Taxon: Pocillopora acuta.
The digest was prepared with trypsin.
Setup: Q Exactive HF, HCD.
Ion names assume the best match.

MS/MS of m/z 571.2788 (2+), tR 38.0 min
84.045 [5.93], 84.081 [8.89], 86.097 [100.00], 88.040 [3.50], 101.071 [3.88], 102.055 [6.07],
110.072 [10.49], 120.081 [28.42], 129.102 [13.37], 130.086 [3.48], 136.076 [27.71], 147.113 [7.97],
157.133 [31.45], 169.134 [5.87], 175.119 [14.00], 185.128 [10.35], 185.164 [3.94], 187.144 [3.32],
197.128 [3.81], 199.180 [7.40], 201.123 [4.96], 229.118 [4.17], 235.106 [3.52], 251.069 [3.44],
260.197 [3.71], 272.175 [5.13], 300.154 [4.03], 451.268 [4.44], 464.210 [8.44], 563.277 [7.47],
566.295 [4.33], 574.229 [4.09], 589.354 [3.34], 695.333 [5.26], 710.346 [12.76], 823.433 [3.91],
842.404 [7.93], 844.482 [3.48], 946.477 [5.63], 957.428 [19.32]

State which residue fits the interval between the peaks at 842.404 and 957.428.
The gap comes to 115.024. The residue that fits is aspartate (D), residue mass 115.027.

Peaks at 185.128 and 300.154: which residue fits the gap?
With a residue mass of 115.027, aspartate (D) matches the gap of 115.026.

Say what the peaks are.
86.097: L/I immonium
157.133: a2
120.081: F immonium
136.076: Y immonium
957.428: y7
175.119: y1
185.128: b2
842.404: y6
102.055: E immonium
84.045: E-H2O immonium
695.333: y5
201.123: internal ID-CO
451.268: y3
566.295: y4
229.118: internal ID
300.154: b3
88.040: D immonium

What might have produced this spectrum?
AIDFEDYLR, firm, 99%
Likely interfering peptide: EKGNAFEIIFVSSDR, charge 3, m/z 571.29; its peaks: y4 464.210, y5 563.277, y6 710.346, y7 823.433